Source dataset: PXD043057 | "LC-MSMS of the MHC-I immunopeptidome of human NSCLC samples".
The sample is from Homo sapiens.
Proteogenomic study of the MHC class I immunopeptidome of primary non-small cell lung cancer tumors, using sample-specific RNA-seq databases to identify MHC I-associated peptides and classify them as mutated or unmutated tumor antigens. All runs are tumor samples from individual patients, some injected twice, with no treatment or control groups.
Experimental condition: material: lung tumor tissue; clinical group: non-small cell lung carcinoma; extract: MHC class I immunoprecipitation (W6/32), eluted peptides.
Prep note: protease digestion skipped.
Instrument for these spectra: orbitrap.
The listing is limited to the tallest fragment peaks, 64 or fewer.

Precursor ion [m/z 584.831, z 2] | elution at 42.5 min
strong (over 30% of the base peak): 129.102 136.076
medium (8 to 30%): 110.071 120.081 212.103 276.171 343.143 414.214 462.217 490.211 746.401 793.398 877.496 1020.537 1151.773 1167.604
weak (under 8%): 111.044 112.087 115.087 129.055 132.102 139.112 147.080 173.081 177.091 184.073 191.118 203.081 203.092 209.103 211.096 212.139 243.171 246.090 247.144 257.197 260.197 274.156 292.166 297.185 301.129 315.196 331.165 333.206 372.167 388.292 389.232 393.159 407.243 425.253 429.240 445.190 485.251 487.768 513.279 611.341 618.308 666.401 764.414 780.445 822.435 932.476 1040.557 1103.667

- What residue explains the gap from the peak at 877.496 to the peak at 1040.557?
  Measured gap 163.061 versus residue mass 163.063: a match to tyrosine (Y).

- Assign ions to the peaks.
  120.081 -> imm. F, 132.102 -> y1, 136.076 -> imm. Y, 243.171 -> y2-NH3, 260.197 -> y2, 274.156 -> b2-H2O, 292.166 -> b2, 343.143 -> int. PNM, 388.292 -> y3, 393.159 -> int. NMF, 485.251 -> b4-H2O, 490.211 -> int. PNMF, 618.308 -> int. PNMFK, 666.401 -> y5, 746.401 -> int. PNMFKK, 780.445 -> y6, 877.496 -> y7, 1020.537 -> b8-NH3, 1040.557 -> y8

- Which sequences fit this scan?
  KYPNMFKKI [0.99]

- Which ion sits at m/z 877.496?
  At m/z 877.496 the ion is y7, which denotes the last 7 residues (PNMFKKI), charge 1+.